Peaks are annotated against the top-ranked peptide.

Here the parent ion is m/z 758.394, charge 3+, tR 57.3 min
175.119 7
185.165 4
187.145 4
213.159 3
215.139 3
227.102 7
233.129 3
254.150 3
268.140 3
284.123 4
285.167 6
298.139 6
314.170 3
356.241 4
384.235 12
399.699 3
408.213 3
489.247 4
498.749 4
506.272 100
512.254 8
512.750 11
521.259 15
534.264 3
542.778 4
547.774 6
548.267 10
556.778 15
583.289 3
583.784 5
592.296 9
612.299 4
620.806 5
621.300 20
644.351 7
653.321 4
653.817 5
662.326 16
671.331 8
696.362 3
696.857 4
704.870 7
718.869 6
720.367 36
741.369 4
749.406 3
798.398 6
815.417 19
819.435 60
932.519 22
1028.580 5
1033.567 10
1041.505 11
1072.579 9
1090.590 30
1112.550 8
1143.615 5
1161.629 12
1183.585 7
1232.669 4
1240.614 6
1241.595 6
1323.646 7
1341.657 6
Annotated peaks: 175.119 y1+ +R, 506.272 y4+ +PYA, 621.300 y5+ +D, 720.367 y6+ +V, 819.435 y7+ +V, 932.519 y8+ +I, 1033.567 y9+ +T, 1090.590 y10+ +G, 1161.629 y11+ +A, 1232.669 y12+ +A, 285.167 b2+ +QR, 384.235 b3+ +V, 644.351 b5+ +PY, 815.417 b7+ +NG, 408.213 b7++, 1041.505 b9+ +PE, 521.259 b9++, 1112.550 b10+ +A, 556.778 b10++, 1183.585 b11+ +A, 592.296 b11++, 1240.614 b12+ +G, 620.806 b12++, 1341.657 b13+ +T, 671.331 b13++, 489.247 y4-NH3+, 1072.579 y10-H2O+, 1143.615 y11-H2O+, 268.140 b2-NH3+, 314.170 b5-NH3++, 741.369 b6-NH3+, 399.699 b7-NH3++, 512.254 b9-H2O++, 512.750 b9-NH3++, 547.774 b10-H2O++, 548.267 b10-NH3++, 583.289 b11-H2O++, 583.784 b11-NH3++, 612.299 b12-NH3++, 1323.646 b13-H2O+, 662.326 b13-H2O++, 718.869 b14-H2O++, 356.241 a3+, 185.165 internal-IV-CO, 187.145 internal-TI-CO, 213.159 internal-IV, 215.139 internal-TI, 227.102 internal-PE, 284.123 internal-GPE, 298.139 internal-PEA
Leading candidate: QRVPYNGPEAAGTIVVDPYAR
How sure: high
Alternatives: n/a
Molecular formula: C101H157N29O31 | Intensity explained: 91% | Bonds covered: 14 of 20 | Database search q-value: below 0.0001 | Protein: ErfK/YbiS/YcfS/YnhG family protein (Pden_0807, A1B075)

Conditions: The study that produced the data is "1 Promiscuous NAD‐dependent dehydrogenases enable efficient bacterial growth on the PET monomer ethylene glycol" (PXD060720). In terms of species, the sample is from Paracoccus denitrificans SD1. The sample: material: cells. Enzyme used for proteolysis: trypsin. Spectra were recorded on Orbitrap Exploris 480 using HCD fragmentation.